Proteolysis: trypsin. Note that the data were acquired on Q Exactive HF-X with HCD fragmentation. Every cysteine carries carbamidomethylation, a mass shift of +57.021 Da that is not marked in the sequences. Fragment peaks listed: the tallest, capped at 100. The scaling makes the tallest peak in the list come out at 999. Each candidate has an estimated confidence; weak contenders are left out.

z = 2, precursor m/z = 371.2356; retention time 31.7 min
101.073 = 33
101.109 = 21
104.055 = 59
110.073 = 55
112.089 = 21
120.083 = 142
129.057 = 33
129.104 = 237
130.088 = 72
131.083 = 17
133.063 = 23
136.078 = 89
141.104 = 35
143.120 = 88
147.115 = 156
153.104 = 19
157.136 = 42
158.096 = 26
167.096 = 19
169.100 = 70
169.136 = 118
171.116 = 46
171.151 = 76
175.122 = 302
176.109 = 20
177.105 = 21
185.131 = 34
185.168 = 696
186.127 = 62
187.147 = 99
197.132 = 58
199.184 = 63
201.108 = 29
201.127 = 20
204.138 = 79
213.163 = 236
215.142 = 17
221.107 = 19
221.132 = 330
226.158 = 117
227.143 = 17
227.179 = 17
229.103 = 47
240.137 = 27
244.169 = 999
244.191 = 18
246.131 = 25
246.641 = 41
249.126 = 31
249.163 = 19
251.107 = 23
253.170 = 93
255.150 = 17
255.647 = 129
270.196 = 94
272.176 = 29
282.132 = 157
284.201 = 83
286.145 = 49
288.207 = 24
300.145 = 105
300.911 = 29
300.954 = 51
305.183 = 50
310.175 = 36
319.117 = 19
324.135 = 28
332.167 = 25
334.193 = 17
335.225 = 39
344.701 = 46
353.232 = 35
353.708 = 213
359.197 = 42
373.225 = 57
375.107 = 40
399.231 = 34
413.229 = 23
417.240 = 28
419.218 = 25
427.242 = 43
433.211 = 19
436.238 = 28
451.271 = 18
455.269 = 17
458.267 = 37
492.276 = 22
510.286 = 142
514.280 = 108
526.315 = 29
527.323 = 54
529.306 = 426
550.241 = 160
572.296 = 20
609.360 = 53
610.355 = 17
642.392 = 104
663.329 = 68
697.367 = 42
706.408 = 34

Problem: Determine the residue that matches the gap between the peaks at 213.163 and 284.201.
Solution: Taking the difference yields 71.038, in agreement with alanine (A), residue mass 71.037.

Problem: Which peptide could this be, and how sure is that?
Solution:
  VIAVDPK | confident

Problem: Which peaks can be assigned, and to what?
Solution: 147.115 is y1, 244.169 is y2, 359.197 is y3, 458.267 is y4, 529.306 is y5, 642.392 is y6, 213.163 is b2, 284.201 is b3, 129.104 is y1-H2O, 130.088 is y1-NH3, 226.158 is y2-H2O, 227.143 is y2-NH3, 185.168 is a2, 286.145 is internal AVD, 399.231 is internal IAVD, 101.109 is imm(K)